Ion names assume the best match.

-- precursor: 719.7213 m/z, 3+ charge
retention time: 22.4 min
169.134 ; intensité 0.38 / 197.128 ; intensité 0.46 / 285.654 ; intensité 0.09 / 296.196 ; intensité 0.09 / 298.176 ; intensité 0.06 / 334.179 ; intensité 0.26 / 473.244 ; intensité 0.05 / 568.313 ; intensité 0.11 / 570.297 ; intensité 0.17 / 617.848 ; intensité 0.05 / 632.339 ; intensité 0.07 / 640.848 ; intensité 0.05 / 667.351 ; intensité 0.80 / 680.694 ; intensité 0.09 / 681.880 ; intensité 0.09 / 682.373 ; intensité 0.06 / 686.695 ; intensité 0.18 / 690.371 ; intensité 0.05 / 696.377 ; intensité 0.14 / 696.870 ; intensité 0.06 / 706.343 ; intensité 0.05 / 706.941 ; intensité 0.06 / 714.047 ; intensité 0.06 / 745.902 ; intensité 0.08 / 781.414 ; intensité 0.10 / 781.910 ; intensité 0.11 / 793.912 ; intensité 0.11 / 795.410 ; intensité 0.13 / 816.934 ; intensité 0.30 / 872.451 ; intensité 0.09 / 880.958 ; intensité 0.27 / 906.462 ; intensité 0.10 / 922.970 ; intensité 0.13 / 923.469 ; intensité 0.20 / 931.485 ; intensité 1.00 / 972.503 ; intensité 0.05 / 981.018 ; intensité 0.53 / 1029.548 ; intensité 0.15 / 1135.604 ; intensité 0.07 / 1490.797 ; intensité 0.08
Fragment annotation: y4 (473.244) | y5 +P (570.297) | y5 2+ (285.654) | y6 +P (667.351) | y6 2+ (334.179) | y7 +Q (795.410) | y8 +Q (923.469) | y14 2+ (781.414) | y15 2+ +A (816.934) | y16 2+ +Q (880.958) | y17 2+ +T (931.485) | y18 2+ +V (981.018) | y19 2+ +P (1029.548) | y19 3+ (686.695) | b2 +VP (197.128) | b3 +V (296.196) | b11 2+ (568.313) | b12 2+ +V (617.848) | b13 2+ +Q (681.880) | b14 +Q (1490.797) | b14 2+ (745.902) | y16-NH3 2+ (872.451) | y17-NH3 2+ (922.970) | y18-NH3 2+ (972.503) | a2 (169.134) | p-NH3 3+ (714.047) | internal-PVT (298.176) | y14 2+ M+1 (781.910)
Possible sequences:
1. VPVTQATRGPQVQQPPPSNR (99%)
Calculated monoisotopic mass: 2156.1450 Da; Explained intensity: 87%; Bonds covered: 12 of 19; From protein: Protein transport protein Sec23A (Sec23a, Q01405); Residues: 209-228; Species: Mus musculus; Observed mass: 2156.142 Da; Order not shown by the fragments: T7-Q11, P17-R20

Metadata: Organisms in this study: Homo sapiens and Mus musculus. The sample: strain: C57BL/6; material: cerebellum; genotype: wild type; extract: whole tissue lysate (8 M urea); method: Orbitrap Exploris 480. The digesting enzyme was trypsin. How were the ions fragmented? By HCD.